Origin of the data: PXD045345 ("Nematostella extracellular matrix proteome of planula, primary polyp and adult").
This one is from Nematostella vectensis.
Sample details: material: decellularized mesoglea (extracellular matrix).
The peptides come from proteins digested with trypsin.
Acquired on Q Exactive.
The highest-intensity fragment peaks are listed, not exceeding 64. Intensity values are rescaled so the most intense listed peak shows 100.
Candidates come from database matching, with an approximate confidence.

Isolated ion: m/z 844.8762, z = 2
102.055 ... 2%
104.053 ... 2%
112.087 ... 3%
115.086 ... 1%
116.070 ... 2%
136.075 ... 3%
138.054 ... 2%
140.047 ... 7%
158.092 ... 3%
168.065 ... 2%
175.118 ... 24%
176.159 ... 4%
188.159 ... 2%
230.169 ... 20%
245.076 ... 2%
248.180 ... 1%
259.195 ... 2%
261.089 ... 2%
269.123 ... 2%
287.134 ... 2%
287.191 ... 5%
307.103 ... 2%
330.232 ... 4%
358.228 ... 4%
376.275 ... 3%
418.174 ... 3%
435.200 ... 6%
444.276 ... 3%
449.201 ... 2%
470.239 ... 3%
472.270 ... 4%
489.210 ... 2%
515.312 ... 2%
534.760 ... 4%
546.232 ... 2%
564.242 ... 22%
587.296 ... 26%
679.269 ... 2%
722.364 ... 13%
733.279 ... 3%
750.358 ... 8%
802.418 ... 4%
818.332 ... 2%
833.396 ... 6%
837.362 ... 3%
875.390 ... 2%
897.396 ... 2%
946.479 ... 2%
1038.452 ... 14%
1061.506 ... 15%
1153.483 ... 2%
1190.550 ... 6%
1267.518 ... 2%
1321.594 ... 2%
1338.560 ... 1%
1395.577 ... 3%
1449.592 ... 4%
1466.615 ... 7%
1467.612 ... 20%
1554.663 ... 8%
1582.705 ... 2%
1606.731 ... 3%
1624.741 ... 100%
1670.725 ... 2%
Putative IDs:
- (tmt)-GANDYM(ox)LDEMER, probability 99%
Chemical formula: C66[13C]4H110N17[15N]O26S2 | Monoisotopic mass: 1687.7385 Da | Precursor mass error: -0.4 ppm | Intensity explained: 51% | Bond coverage: 10 of 11 | From protein: T-complex protein 1 subunit alpha (NEMVEDRAFT_v1g109595, A7S924) | Residues: 329-340 | Species: Nematostella vectensis | Precursor neutral mass: 1687.738 Da
Annotation: 175.118 [y1] | 435.200 [y3] | 564.242 [y4] | 679.269 [y5] | 287.191 [b1] | 358.228 [b2] | 472.270 [b3] | 587.296 [b4] | 750.358 [b5] | 897.396 [b6] | 158.092 [y1-NH3] | 287.134 [y2-NH3] | 418.174 [y3-NH3] | 546.232 [y4-H2O] | 875.390 [y7-CH4SO] | 1038.452 [y8-CH4SO] | 1153.483 [y9-CH4SO] | 1267.518 [y10-CH4SO] | 1338.560 [y11-CH4SO] | 833.396 [b6-CH4SO] | 946.479 [b7-CH4SO] | 1061.506 [b8-CH4SO] | 1190.550 [b9-CH4SO] | 1321.594 [b10-CH4SO] | 259.195 [a1] | 330.232 [a2] | 444.276 [a3] | 722.364 [a5] | 102.055 [imm(E)] | 104.053 [imm(M)] | 112.087 [imm(R-NH3)] | 136.075 [imm(Y)] | 230.169 [intact tag]